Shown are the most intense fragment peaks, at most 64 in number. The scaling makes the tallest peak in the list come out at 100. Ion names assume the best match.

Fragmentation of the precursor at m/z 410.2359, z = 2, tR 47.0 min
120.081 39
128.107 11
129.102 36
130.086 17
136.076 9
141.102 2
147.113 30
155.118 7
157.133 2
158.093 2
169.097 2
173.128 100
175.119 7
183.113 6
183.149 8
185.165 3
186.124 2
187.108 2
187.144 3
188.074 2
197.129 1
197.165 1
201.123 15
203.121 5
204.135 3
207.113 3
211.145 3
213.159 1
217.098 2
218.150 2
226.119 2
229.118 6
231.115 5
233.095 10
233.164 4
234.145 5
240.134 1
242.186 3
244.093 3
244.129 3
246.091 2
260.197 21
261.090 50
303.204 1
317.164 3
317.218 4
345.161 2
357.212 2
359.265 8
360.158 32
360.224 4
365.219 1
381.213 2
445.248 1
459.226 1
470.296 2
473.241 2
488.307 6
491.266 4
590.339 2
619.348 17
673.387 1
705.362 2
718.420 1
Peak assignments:
147.113,y1 +K
260.197,y2 +L
359.265,y3 +V
488.307,y4 +E
619.348,y5 +M
718.420,y6 +V
201.123,b2 +TV
129.102,y1-H2O
130.086,y1-NH3
242.186,y2-H2O
470.296,y4-H2O
183.113,b2-H2O
173.128,a2
185.165,int VL-CO
203.121,int VM-CO
213.159,int VL
229.118,int EV
231.115,int VM
233.095,int ME-CO
261.090,int ME
360.158,int VME
459.226,int VMEV
473.241,int MEVL
Top candidate: TVMEVLK (confidence 0.99)
PTMs: none | Chemical formula: C36H66N8O11S | Backbone bonds with an ion: 6 of 6 | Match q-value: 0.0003 | From protein: Orotidine-5'-phosphate decarboxylase (pyrF, Q73KV7) | Location: 242-248 | Organism: Treponema denticola | Order taken from the database: none

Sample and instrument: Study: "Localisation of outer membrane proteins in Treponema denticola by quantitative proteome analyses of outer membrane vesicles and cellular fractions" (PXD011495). Sample organism: Treponema denticola ATCC 35405. Conditions of this sample: strain: ATCC 35405. The sample was digested using trypsin. Acquisition instrument: Q Exactive.